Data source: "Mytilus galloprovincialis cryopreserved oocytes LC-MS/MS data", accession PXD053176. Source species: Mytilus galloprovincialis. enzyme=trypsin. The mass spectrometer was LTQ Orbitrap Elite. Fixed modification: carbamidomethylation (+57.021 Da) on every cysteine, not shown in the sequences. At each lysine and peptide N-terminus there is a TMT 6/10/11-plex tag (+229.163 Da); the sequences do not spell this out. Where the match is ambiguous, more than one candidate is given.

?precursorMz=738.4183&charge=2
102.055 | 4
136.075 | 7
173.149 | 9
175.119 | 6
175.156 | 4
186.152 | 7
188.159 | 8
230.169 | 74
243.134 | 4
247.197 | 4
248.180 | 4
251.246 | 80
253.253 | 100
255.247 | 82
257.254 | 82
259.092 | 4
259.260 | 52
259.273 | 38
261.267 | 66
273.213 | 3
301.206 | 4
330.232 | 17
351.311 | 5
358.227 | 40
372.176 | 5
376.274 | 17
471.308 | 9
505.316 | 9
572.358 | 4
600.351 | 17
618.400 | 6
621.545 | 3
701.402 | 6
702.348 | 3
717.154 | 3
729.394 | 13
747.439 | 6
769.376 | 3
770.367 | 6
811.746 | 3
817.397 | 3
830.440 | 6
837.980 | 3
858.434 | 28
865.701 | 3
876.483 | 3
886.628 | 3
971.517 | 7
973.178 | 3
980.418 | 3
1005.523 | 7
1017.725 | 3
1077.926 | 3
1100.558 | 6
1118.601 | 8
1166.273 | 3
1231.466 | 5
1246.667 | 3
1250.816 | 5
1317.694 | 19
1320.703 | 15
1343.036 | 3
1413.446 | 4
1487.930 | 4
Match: QLEEELEK (0.50) / QIEEELEK (0.50)
These differ only by I and L, which have the same mass.
Observed mass: 1474.822 Da
Assignments (top candidate): 376.274 -> y1, 505.316 -> y2, 618.400 -> y3, 747.439 -> y4, 876.483 -> y5, 1005.523 -> y6, 1118.601 -> y7, 358.227 -> b1, 471.308 -> b2, 600.351 -> b3, 729.394 -> b4, 858.434 -> b5, 971.517 -> b6, 1100.558 -> b7, 330.232 -> a1, 572.358 -> a3, 701.402 -> a4, 830.440 -> a5, 372.176 -> internal LEE, 102.055 -> imm(E), 230.169 -> tag ion